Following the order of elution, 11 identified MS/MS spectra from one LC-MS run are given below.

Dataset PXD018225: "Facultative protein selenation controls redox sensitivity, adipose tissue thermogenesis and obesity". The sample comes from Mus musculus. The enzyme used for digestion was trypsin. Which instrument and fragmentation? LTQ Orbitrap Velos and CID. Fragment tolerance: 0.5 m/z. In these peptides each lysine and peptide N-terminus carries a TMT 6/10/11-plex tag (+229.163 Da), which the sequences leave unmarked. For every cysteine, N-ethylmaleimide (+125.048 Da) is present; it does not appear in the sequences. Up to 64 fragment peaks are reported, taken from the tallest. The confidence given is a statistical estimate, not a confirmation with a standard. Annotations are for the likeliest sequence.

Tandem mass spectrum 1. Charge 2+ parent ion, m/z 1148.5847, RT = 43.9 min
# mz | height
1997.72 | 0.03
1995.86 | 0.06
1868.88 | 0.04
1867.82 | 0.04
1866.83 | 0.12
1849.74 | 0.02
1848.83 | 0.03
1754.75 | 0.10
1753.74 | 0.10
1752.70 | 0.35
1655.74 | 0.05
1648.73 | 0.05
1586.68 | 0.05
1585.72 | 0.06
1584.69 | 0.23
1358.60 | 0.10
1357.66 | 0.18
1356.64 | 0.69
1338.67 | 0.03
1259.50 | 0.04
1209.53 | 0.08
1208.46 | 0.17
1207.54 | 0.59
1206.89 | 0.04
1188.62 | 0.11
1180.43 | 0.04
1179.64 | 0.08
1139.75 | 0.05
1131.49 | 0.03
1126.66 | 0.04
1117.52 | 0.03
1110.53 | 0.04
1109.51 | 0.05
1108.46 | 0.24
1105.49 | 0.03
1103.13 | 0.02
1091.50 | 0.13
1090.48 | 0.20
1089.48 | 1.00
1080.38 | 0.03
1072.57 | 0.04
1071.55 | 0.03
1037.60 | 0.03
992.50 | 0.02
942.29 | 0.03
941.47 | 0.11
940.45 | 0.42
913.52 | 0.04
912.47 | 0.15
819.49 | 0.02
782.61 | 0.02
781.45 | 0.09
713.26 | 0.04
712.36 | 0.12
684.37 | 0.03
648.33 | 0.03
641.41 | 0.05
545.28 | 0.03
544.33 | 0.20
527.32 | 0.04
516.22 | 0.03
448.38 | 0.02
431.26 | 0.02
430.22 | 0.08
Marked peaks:
430.22  b2
431.26  b2 isotope
516.22  a3
527.32  b3-NH3
544.33  b3
641.41  b4
648.33  y6
684.37  a5
712.36  b5
713.26  b5 isotope
819.49  y16-H2O++
912.47  a6
940.45  b6
941.47  b6 isotope
992.50  y10
1071.55  y11-H2O
1072.57  y11-NH3
1080.38  a8
1089.48  y11
1108.46  b8
1109.51  b8 isotope
1139.75  prec-H2O++
1179.64  a9
1188.62  y12
1207.54  b9
1208.46  b9 isotope
1259.50  y13
1338.67  y14-H2O
1356.64  y14
1357.66  y14 isotope
1584.69  y15
1585.72  y15 isotope
1648.73  b14
1655.74  y16
1752.70  y17
1753.74  y17 isotope
1866.83  y18
1867.82  y18 isotope
1995.86  y19
Candidate sequences:
1. AENPACPAVPSSAVTVSGER, 99%
Calculated monoisotopic mass: 2295.1368 Da
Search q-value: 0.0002

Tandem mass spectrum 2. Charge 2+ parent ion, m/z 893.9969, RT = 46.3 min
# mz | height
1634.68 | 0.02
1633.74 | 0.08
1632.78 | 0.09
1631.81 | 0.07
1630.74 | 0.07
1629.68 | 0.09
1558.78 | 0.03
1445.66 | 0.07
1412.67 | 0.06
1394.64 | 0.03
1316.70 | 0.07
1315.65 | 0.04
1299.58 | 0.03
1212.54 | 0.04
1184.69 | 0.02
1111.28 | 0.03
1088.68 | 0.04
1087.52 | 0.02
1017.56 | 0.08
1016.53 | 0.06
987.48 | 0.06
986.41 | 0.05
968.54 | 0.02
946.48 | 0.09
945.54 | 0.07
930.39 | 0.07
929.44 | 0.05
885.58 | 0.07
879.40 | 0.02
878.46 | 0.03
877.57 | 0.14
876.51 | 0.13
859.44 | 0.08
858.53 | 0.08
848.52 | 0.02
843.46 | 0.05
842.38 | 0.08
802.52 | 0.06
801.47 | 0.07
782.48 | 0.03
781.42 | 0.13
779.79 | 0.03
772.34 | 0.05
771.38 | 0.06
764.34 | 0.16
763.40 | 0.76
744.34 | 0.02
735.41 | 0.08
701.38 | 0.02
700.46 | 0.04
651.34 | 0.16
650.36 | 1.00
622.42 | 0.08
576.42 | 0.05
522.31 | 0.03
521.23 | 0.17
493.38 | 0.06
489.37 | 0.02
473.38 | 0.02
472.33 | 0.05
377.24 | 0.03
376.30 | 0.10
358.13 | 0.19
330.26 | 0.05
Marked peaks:
358.13  y1-H2O
376.30  y1
377.24  y1 isotope
489.37  y2
576.42  y3
700.46  b3
701.38  b3 isotope
771.38  b4
801.47  y5
842.38  b5
843.46  b5 isotope
858.53  y6
929.44  b6
945.54  y7
968.54  b7-H2O
986.41  b7
1016.53  y8
1087.52  y9
1315.65  y10
1394.64  b11-NH3
Candidate sequences:
1. LECAASGPQSLK, 90%
Calculated monoisotopic mass: 1785.9701 Da
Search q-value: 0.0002

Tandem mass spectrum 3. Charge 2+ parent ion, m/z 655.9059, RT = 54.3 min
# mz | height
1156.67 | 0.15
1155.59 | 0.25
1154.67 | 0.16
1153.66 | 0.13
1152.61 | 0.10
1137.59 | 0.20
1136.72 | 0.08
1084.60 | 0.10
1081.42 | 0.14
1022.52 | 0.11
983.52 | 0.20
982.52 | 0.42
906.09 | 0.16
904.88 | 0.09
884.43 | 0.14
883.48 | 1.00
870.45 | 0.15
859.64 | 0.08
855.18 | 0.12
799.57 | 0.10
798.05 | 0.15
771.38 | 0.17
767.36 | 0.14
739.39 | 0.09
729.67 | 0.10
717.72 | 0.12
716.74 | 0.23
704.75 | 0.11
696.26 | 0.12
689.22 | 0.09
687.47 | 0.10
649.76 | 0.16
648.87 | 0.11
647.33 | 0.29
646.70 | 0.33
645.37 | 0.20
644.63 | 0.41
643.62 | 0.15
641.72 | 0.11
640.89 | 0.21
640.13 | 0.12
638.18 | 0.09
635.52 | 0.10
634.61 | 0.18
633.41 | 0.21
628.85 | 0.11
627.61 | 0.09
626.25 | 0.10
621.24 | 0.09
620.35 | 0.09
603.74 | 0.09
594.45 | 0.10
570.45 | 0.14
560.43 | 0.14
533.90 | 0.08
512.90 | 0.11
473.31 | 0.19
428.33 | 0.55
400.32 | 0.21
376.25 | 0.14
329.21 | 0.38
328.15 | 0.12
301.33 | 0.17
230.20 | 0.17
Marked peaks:
301.33  a1
329.21  b1
400.32  a2
428.33  b2
646.70  prec-H2O++
767.36  b5
883.48  y9
884.43  y9 isotope
982.52  y10
983.52  y10 isotope
1022.52  b8
1136.72  b10
Candidate sequences:
1. VVPEILAAGGR, 95%
Calculated monoisotopic mass: 1309.7921 Da
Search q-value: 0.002

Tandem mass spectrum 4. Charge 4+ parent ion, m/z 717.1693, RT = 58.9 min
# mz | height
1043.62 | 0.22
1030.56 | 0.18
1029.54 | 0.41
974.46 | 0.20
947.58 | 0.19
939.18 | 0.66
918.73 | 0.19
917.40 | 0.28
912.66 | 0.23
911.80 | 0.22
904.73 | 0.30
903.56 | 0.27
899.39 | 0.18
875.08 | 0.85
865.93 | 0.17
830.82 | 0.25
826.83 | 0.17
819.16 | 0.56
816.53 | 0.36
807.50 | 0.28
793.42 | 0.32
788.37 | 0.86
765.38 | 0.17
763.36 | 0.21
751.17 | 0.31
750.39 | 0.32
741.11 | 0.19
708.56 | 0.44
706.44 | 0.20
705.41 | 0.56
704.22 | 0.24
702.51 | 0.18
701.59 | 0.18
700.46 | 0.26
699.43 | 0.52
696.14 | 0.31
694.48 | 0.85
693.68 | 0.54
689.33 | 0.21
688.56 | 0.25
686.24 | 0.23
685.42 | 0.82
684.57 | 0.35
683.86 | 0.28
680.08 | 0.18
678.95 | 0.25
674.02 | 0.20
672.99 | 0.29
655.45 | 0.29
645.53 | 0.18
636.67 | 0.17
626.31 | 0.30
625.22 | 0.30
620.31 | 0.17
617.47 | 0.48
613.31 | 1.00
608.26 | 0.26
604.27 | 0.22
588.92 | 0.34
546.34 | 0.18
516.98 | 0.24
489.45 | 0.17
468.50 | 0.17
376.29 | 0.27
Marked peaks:
376.29  y1
604.27  b4
613.31  b12+++
683.86  b10++
699.43  b5-H2O
700.46  b5-H2O isotope
704.22  y4
750.39  y9++
816.53  b6
819.16  y10++
1029.54  y7
1030.56  y7 isotope
1043.62  b8
Candidate sequences:
1. STGELVVQWHLKPVEQEAK, 99%
Calculated monoisotopic mass: 2864.6369 Da
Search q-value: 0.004

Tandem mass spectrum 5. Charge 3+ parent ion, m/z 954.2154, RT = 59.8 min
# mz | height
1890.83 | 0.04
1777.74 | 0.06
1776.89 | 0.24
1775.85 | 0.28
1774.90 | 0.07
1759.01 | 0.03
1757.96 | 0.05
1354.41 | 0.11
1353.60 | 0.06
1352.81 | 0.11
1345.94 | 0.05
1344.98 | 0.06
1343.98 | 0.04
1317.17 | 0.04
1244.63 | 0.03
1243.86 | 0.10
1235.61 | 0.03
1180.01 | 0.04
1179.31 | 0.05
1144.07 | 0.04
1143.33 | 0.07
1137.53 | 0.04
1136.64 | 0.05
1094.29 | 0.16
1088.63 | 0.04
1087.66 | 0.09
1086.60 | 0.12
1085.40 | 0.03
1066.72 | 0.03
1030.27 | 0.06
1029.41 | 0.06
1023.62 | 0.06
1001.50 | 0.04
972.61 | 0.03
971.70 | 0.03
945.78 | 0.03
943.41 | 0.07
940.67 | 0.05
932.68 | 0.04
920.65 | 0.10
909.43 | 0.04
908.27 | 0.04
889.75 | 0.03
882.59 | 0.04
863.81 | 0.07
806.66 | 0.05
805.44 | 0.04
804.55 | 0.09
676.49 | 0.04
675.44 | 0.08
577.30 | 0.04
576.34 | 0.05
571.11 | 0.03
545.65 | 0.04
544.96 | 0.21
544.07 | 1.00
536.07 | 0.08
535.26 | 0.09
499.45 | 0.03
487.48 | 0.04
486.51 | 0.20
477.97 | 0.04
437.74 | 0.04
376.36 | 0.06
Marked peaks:
376.36  y1
486.51  b4++
499.45  b2
544.07  b5++
576.34  y3
675.44  y4
676.49  y4 isotope
804.55  y5
805.44  y5 isotope
945.78  y15++
971.70  b4
1029.41  b14++
1086.60  b5
1087.66  b5 isotope
1136.64  y8
1137.53  y8 isotope
1143.33  b16++
1757.96  y14-NH3
1759.01  y14-NH3 isotope
1774.90  y14
Candidate sequences:
1. LRKDDPVTNLNNAFEVAEK, 90%
Calculated monoisotopic mass: 2859.6063 Da
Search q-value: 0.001

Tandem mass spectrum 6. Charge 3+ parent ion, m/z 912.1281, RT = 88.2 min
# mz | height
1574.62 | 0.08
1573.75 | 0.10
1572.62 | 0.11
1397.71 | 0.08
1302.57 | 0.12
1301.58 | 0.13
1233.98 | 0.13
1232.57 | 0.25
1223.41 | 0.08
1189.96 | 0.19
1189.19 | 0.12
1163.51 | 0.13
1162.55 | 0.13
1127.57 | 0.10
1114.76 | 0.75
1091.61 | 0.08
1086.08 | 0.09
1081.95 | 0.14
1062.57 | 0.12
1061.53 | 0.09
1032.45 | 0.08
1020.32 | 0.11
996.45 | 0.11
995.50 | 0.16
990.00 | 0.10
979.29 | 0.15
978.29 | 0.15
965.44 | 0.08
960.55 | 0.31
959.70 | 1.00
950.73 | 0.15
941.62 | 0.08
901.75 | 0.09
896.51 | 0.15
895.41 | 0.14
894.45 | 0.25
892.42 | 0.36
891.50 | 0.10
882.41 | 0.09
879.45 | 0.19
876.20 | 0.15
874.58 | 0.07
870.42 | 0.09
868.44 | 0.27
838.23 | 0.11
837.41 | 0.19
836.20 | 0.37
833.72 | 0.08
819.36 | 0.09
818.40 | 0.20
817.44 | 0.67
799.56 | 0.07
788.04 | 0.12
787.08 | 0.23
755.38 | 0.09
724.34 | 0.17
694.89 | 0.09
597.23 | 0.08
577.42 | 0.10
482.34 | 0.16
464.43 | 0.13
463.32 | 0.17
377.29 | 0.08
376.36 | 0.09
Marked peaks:
694.89  y12++
787.08  y14++
799.56  b7-H2O
817.44  b7
818.40  b7 isotope
879.45  b16++
891.50  y7
896.51  b8-H2O
959.70  y17++
978.29  y8
1061.53  b9
1091.61  y9
1162.55  b10
1301.58  y11
1302.57  y11 isotope
1572.62  y14
1573.75  y14 isotope
Candidate sequences:
1. GVSASSVPFTPSSPLLSCSQEGSR, 90%
Calculated monoisotopic mass: 2733.3483 Da
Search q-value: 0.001

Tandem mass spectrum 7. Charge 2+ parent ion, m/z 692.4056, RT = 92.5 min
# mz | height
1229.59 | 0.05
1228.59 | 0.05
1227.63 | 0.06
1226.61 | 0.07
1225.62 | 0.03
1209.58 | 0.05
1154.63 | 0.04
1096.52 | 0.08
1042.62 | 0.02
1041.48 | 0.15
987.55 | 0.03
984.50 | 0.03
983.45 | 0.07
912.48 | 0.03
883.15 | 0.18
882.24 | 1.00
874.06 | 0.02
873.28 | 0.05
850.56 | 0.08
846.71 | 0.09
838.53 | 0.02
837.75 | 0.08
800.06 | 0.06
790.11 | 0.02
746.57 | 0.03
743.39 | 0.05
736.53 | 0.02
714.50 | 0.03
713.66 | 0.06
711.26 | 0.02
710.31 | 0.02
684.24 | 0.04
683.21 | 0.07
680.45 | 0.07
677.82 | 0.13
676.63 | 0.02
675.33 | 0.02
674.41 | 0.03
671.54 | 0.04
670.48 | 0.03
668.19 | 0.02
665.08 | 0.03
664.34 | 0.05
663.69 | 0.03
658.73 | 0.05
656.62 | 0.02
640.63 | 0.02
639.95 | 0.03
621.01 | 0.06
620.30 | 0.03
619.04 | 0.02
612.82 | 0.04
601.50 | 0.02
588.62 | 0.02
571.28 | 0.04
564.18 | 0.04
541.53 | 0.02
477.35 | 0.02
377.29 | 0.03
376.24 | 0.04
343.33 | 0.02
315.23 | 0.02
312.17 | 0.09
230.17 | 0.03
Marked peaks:
315.23  a1
343.33  b1
571.28  b4
912.48  b6
983.45  b7
1041.48  y9
1042.62  y9 isotope
1096.52  b8
1209.58  b9
Candidate sequences:
1. LGGNICALLR, 90%
Calculated monoisotopic mass: 1382.7907 Da
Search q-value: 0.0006

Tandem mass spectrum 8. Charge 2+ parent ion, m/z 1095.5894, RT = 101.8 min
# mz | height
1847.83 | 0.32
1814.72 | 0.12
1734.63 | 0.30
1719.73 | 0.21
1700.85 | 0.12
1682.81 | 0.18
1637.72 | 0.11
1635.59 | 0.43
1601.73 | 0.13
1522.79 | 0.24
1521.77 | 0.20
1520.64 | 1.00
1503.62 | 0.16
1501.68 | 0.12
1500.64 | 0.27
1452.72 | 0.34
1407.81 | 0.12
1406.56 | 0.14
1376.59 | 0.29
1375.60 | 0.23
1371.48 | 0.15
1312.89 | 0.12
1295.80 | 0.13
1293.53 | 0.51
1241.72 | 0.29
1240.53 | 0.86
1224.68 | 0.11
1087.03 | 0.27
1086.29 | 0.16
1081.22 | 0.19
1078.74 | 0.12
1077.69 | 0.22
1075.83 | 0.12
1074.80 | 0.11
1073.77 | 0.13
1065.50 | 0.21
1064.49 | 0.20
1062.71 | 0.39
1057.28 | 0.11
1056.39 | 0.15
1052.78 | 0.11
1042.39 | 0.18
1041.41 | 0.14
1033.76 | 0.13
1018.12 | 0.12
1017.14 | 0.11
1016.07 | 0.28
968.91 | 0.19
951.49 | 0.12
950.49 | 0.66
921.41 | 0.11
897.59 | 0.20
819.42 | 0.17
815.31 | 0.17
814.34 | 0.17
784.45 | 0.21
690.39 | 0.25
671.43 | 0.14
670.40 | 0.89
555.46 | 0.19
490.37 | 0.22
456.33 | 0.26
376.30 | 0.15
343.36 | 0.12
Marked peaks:
376.30  y1
456.33  b2
490.37  y2
555.46  b3
670.40  b4
671.43  b4 isotope
690.39  y4
784.45  b5
819.42  y5
897.59  b6
950.49  y6
951.49  y6 isotope
1065.50  y7
1240.53  b8
1241.72  b8 isotope
1293.53  y8
1371.48  b9
1406.56  y9
1500.64  b10
1501.68  b10 isotope
1503.62  y10-NH3
1520.64  y10
1521.77  y10 isotope
1601.73  b11
1635.59  y11
1682.81  b12-H2O
1700.85  b12
1734.63  y12
1814.72  b13
1847.83  y13
Candidate sequences:
1. ILVDNLCDMETVNK, 99%
Calculated monoisotopic mass: 2189.1478 Da
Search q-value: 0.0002

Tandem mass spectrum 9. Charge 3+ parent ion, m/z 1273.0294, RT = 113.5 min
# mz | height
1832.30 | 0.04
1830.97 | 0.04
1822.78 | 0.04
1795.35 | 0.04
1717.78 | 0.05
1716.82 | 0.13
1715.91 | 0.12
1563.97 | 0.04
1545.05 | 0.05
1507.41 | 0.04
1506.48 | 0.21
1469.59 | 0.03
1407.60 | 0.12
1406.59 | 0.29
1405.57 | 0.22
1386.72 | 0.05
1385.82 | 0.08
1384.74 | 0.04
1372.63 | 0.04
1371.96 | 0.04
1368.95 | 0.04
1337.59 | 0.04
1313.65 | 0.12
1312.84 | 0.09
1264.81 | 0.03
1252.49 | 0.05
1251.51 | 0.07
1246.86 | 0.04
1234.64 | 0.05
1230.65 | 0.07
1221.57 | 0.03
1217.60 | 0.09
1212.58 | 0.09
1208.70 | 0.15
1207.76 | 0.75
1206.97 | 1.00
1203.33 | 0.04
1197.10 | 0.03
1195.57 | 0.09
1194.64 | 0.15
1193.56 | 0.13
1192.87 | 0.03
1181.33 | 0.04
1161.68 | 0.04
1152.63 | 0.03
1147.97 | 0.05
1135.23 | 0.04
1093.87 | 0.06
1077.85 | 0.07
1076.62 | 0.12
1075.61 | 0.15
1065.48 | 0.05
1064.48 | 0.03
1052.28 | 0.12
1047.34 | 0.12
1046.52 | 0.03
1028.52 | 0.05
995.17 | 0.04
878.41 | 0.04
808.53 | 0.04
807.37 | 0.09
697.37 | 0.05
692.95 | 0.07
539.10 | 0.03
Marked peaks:
692.95  y10++
807.37  b4
808.53  b4 isotope
878.41  b5
995.17  b13++
1046.52  b7-H2O
1064.48  b7
1075.61  y7
1076.62  y7 isotope
1093.87  y15++
1193.56  b8
1206.97  y17++
1217.60  b17++
1312.84  y19++
1384.74  y10
1405.57  b10
1715.91  y13
1716.82  y13 isotope
Candidate sequences:
1. YLWDASVEPDPEKIPSFPPDLGFPERK, 90%
Calculated monoisotopic mass: 3816.0383 Da
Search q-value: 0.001

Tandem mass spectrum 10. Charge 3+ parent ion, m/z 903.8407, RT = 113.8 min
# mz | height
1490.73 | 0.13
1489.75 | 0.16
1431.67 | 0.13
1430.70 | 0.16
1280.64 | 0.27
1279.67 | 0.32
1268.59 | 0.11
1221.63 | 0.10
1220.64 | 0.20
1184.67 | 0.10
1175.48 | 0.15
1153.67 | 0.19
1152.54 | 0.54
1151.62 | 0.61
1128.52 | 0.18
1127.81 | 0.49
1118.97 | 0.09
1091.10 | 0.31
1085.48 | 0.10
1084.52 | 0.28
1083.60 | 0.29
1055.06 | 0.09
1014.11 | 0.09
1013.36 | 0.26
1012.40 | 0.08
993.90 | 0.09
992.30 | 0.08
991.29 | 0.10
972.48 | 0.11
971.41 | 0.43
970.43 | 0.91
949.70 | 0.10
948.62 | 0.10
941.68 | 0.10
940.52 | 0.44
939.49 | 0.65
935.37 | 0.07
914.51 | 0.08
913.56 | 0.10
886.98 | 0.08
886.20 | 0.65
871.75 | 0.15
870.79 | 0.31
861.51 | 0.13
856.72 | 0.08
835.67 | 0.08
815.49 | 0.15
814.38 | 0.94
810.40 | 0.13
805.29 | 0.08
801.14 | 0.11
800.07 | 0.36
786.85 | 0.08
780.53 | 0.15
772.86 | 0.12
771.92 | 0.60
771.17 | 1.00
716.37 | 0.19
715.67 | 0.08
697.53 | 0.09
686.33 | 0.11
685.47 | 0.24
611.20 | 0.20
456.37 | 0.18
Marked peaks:
456.37  b2
611.20  y11++ or y5-NH3
685.47  y6
686.33  y6 isotope
697.53  b5
716.37  y13++
810.40  b6
814.38  y7
815.49  y7 isotope
861.51  b14-H2O++
870.79  b14++
886.20  y16++
913.56  y8
939.49  b7
940.52  b7 isotope
948.62  b16++
970.43  y9
971.41  y9 isotope
1013.36  b17++
1083.60  y10
1127.81  y21++
1151.62  b9
1152.54  b9 isotope
1220.64  y11
1221.63  y11 isotope
1268.59  b22++
1279.67  b10
1280.64  b10 isotope
1430.70  y13
1431.67  y13 isotope
1489.75  b12
1490.73  b12 isotope
Candidate sequences:
1. LLPSGLEPDQPLHLGVEGGPLWR, 99%
Calculated monoisotopic mass: 2708.4853 Da
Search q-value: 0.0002

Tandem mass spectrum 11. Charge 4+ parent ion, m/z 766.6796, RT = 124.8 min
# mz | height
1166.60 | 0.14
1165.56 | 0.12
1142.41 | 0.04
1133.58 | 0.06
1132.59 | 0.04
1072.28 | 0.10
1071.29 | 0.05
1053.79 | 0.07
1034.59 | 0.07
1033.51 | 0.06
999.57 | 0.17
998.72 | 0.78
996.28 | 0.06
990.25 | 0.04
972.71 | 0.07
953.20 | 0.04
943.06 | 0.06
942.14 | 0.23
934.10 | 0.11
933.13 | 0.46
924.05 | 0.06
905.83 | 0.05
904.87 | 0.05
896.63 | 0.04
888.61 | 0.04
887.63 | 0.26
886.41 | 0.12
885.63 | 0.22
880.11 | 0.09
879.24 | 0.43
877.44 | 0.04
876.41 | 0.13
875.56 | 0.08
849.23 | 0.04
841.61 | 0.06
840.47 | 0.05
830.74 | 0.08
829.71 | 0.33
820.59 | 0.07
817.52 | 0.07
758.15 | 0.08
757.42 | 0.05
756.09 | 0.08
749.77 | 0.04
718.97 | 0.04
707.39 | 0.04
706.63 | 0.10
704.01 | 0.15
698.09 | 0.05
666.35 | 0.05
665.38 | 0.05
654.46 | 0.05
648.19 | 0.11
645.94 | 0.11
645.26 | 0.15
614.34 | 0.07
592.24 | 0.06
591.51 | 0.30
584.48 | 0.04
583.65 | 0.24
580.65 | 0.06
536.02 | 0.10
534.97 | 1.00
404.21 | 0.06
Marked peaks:
404.21  y3
534.97  y7++
591.51  y8++
614.34  y5
648.19  y9++
704.01  b11++
756.09  y11++
758.15  b5
829.71  y12++
876.41  b14-H2O++
879.24  y13++
885.63  b14++
933.13  b15-H2O++
942.14  b15++
996.28  y15++
998.72  b16++
1053.79  y16++
Candidate sequences:
1. GVEENSLDSFVFDTLIPKPITQR, 99%
Calculated monoisotopic mass: 3062.6694 Da
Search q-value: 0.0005